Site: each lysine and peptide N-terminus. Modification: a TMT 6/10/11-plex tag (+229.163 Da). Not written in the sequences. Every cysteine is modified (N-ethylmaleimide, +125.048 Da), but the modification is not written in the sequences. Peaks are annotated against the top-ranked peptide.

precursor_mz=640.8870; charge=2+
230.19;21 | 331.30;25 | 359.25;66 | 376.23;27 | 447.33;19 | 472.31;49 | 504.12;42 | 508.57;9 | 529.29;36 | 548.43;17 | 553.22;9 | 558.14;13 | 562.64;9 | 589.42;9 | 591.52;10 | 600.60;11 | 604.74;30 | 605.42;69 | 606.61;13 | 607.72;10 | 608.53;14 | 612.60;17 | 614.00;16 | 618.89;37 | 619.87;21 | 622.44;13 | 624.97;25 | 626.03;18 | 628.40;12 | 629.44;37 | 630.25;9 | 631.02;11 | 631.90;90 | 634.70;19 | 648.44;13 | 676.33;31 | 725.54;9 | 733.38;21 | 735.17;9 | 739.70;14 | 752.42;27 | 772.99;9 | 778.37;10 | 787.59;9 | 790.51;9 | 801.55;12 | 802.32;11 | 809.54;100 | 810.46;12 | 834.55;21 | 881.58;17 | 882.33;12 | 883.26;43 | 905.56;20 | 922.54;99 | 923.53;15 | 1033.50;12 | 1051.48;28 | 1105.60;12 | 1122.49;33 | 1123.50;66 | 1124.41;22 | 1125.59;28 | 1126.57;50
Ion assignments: 331.30: a1; 359.25: b1; 376.23: y1; 447.33: y2; 472.31: b2; 529.29: b3; 548.43: y3; 605.42: y4; 606.61: y4 13C; 631.90: precursor-H2O++; 648.44: a4; 676.33: b4; 733.38: b5; 752.42: y5; 809.54: y6; 810.46: y6 13C; 834.55: b6; 905.56: b7 or y7-NH3; 922.54: y7; 923.53: y7 13C
Interpretation: ELGFGTAK 99%
Modified residues: only the fixed ones
Bonds covered: 7 of 7
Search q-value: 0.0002
Observed mass: 1279.759 Da
Residues whose order the peaks leave open: none

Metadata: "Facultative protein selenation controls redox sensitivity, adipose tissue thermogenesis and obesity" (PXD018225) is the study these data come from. Derived from Mus musculus. Digestion: trypsin. Instrument = LTQ Orbitrap Velos; fragmentation = CID. MS2 resolution: low (0.5 m/z tolerance).